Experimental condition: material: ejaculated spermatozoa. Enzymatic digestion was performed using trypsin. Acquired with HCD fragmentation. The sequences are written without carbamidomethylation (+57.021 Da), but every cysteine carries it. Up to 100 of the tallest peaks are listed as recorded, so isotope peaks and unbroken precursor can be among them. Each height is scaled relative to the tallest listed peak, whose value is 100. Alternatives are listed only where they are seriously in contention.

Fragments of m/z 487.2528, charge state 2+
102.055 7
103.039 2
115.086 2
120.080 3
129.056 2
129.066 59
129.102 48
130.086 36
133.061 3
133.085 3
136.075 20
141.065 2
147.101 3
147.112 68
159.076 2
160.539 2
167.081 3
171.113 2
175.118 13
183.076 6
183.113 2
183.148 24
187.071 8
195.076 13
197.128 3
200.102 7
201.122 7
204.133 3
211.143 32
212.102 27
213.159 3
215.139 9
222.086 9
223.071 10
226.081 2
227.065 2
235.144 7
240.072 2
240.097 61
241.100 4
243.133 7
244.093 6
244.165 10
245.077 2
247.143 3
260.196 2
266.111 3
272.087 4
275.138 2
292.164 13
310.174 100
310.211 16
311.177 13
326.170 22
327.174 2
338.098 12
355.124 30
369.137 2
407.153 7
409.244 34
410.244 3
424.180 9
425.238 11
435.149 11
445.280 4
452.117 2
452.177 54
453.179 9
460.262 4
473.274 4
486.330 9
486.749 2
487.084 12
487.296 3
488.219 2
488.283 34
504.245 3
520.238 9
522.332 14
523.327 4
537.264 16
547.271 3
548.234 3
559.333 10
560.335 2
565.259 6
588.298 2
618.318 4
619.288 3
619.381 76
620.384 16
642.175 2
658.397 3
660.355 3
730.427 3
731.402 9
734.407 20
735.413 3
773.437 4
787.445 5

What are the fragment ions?
y1 +K 147.112
y2 +Y 310.174
y3 +V 409.244
y4 +L 522.332
y5 +P 619.381
y6 +D 734.407
b2 +[Gln->pyro-Glu]-QQ 240.097
b3 +D 355.124
b4 +P 452.177
b5 +L 565.259
y1-H2O 129.102
y1-NH3 130.086
y2-H2O 292.164
b2-H2O 222.086
b2-NH3 223.071
b3-NH3 338.098
b4-NH3 435.149
b5-NH3 548.234
a2 212.102
a4 424.180
a5 537.264
int. PL-CO 183.148
int. PL 211.143
int. LV 213.159
int. QD 244.093
int. PLV 310.211
int. DPL 326.170
int. DPLV 425.238
int. PLVY 473.274
Y immonium 136.075
b2 M+1 241.100
y2 M+1 311.177
int. DPL M+1 327.174
y3 M+1 410.244
b4 M+1 453.179
y5 M+1 620.384
y6 M+1 735.413

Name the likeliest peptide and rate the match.
1. [Gln->pyro-Glu]-QQDPLVYK (high, 99%)

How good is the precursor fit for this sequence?
Calculated m/z: 487.2531; error: -0.6 ppm.

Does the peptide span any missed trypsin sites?
There are none.

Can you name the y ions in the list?
y1, y2, y3, y4, y5 and y6.

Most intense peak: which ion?
m/z 310.174 is y2: the last 2 residues (YK), charge 1+.